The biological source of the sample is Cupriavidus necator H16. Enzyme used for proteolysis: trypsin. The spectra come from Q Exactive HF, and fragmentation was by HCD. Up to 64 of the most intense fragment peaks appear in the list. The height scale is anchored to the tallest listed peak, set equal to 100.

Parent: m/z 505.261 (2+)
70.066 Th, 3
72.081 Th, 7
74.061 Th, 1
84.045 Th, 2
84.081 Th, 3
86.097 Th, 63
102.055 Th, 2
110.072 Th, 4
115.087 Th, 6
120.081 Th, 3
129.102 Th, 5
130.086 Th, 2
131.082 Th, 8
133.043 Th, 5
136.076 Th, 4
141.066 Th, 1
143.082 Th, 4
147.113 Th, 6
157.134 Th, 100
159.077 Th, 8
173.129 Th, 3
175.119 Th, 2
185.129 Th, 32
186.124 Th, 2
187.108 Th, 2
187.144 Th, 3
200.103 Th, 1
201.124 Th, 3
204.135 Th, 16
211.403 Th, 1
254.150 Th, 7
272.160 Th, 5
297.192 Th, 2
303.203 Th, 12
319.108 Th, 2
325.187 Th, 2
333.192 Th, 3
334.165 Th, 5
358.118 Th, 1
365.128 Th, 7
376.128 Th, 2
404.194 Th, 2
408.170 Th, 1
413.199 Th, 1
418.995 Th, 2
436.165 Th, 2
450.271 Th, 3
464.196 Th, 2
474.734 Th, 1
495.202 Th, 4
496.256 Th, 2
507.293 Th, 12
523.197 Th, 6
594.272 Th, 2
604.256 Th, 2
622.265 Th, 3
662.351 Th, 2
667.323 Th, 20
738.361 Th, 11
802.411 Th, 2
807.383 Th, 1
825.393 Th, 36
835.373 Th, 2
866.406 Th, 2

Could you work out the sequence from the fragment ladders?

The precursor at m/z 505.261, charge 2+, has a neutral mass of 1008.507 Da.

y ions read from the C-terminal end; the starting point is water plus a proton (19.018):
y1 147.113: +128.095 = K
y2 204.135: +57.022 = G
y3 303.203: +99.068 = V
y4 450.271: +147.068 = F
y5 507.293: +57.022 = G
y6 667.323: +160.030 = C(+57.02)
y7 738.361: +71.038 = A
y8 825.393: +87.032 = S
Delta mass, final y ion to intact peptide (MH+): 184.12 = possibly A + L/I (order not shown)

The b-ion series, read from the N-terminus, with a start of 1.007 (one proton):
b2 185.129: +184.122 = possibly A + L/I (order not shown)
b3 272.160: +87.031 = S

Sequence with mass gaps: <gap 184.122>SAC[+57.0215]GFVGK.

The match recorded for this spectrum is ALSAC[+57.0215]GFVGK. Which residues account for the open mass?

184.122 = AL (calculated 184.121)
Whole peptide: calculated 1008.506 Da, measured 1008.507.

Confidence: 99%
Labelled peaks: 72.081 = imm(V) | 84.081 = imm(K-NH3) | 86.097 = imm(L/I) | 120.081 = imm(F) | 129.102 = y1-H2O | 130.086 = y1-NH3 | 131.082 = int. SA-CO | 133.043 = imm(C(cam)) | 141.066 = int. SA-H2O | 147.113 = y1 | 157.134 = a2 | 159.077 = int. SA | 173.129 = int. LS-CO | 185.129 = b2 | 186.124 = y2-H2O | 187.108 = y2-NH3 | 201.124 = int. LS | 204.135 = y2 | 254.150 = y5++ | 272.160 = b3 | 303.203 = y3 | 319.108 = int. SAC[+57.0215] | 325.187 = b4-H2O | 334.165 = y6++ | 365.128 = int. C[+57.0215]GF | 376.128 = int. SAC[+57.0215]G | 404.194 = y8-H2O++ | 413.199 = y8++ | 436.165 = int. AC[+57.0215]GF | 450.271 = y4 | 464.196 = int. C[+57.0215]GFV | 496.256 = precursor-H2O++ | 507.293 = y5 | 667.323 = y6 | 738.361 = y7 | 807.383 = y8-H2O | 825.393 = y8